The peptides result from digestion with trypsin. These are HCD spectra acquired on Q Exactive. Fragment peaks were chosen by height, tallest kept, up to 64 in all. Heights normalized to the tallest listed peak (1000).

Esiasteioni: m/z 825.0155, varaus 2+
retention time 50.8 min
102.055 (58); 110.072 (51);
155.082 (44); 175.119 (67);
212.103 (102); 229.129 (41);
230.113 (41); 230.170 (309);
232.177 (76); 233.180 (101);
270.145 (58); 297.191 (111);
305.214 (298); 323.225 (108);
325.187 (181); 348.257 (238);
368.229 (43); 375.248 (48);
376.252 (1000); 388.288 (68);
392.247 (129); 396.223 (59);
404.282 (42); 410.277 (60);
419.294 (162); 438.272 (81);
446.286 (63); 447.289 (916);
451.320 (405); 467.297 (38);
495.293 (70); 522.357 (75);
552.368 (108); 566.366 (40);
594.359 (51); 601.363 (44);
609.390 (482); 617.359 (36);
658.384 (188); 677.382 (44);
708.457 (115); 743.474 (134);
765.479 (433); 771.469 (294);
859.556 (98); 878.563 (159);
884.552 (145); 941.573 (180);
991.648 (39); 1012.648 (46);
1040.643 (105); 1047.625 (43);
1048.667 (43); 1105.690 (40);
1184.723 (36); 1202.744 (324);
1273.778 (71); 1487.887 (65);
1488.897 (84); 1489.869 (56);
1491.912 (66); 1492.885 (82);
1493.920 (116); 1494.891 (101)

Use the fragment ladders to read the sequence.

Since the precursor at m/z 825.0155 has charge 2+, its neutral mass is 1648.016 Da.

y-ion ladder, read starting at the C-terminus, from H2O plus a proton (19.018):
y1 451.320: +432.302 = K(+304.21)
y2 552.368: +101.048 = T
y3 609.390: +57.022 = G
y4 708.457: +99.067 = V
y5 765.479: +57.022 = G
y6 878.563: +113.084 = L/I
y7 991.648: +113.085 = L/I
y8 1048.667: +57.019 = G
y9 1105.690: +57.023 = G
y10 1202.744: +97.054 = P
y11 1273.778: +71.034 = A
From the end of the y ladder to the whole peptide (MH+): 375.25 = A with the terminal +304.21

The b-ion series, read from the N-terminus, with a start of 1.007 (one proton):
b1 376.252: +375.245 = A with the terminal +304.21
b2 447.289: +71.037 = A
b4 601.363: +154.074 = perhaps G + P (order unknown)
b5 658.384: +57.021 = G
b6 771.469: +113.085 = L/I
b7 884.552: +113.083 = L/I
b8 941.573: +57.021 = G
b9 1040.643: +99.070 = V
What remains between the final b ion and the whole peptide (MH+, less water)? 590.37 = residues not identified by this step

Record: peptide [+304.2071]-AAPGGLIGVGTK[+304.2071], matched; mass 1648.017 Da, calculated. The mass differences alone cannot distinguish L from I.

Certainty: 99%
Peak assignments: 155.082 is int(PG), 212.103 is int(PGG), 305.214 is intact tag, 325.187 is int(PGGL), 348.257 is a1, 376.252 is b1, 419.294 is a2, 438.272 is int(PGGLI), 447.289 is b2, 451.320 is y1, 495.293 is int(PGGLIG), 552.368 is y2, 601.363 is b4, 609.390 is y3, 658.384 is b5, 708.457 is y4, 743.474 is a6, 765.479 is y5, 771.469 is b6, 878.563 is y6, 884.552 is b7, 941.573 is b8, 991.648 is y7, 1012.648 is a9, 1040.643 is b9, 1048.667 is y8, 1105.690 is y9, 1184.723 is y10-18, 1202.744 is y10, 1273.778 is y11